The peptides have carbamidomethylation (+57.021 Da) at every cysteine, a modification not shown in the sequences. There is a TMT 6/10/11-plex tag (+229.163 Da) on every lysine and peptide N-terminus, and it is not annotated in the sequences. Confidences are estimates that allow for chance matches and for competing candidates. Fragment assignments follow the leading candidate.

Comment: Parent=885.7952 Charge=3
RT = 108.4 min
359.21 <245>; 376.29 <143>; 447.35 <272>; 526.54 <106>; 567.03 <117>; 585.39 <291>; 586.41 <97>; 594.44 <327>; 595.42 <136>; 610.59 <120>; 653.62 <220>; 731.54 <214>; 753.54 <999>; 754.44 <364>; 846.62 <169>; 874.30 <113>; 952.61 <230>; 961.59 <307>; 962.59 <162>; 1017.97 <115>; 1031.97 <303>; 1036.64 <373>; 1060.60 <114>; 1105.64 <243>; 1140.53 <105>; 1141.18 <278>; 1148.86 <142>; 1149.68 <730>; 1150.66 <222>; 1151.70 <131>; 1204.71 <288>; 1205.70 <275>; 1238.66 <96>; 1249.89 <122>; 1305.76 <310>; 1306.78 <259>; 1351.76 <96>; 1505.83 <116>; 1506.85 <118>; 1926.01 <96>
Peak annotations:
376.29 → y1 +K
447.35 → y2 +A
594.44 → y3 +F
731.54 → y4 +H
961.59 → y6 +DD
1060.60 → y7 +V
1204.71 → y9 +GS
1305.76 → y10 +T
653.62 → y10++
1505.83 → y12 +SI
359.21 → b1 +E
585.39 → b3 +PE
526.54 → b8++
1031.97 → b18++
610.59 → b10-H2O++
753.54 → y12++ or b5
846.62 → y5 or y14++
586.41 → b3 isotope
595.42 → y3 isotope
962.59 → y6 isotope
1205.70 → y9 isotope
1306.78 → y10 isotope
1506.85 → y12 isotope
Match: EPEPAPNSVSITGSVDDHFAK
Match confidence: 0.99
Lower-ranked matches: none
PTMs: only the fixed ones | Elemental formula: C111[13C]8H185N27[15N]2O39 | Mass error: +1.7 ppm | Matched intensity: 61% | Protein match: Transcription cofactor vestigial-like protein 4 (VGLL4, Q14135) | Residues: 223-243 | Measured neutral mass: 2654.364 Da | Order taken from the database: P2-E3, P4-S8, S10-I11, G13-S14

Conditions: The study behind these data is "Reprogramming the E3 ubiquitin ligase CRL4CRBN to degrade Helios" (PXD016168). The sample was prepared from Homo sapiens. The sample: run type: fraction series; strain: Jurkat; material: cells; health: T-cell acute lymphoblastic leukemia cell line; time: 4 hours; tmt channels: vehicle (DMSO) x3, ALV1 1 µM, ALV2 1 µM; fraction: 13. Protease for the digest: trypsin. Fragmentation was carried out by CID, with Orbitrap Fusion Lumos as the instrument. Fragment m/z values are accurate only to about 0.5.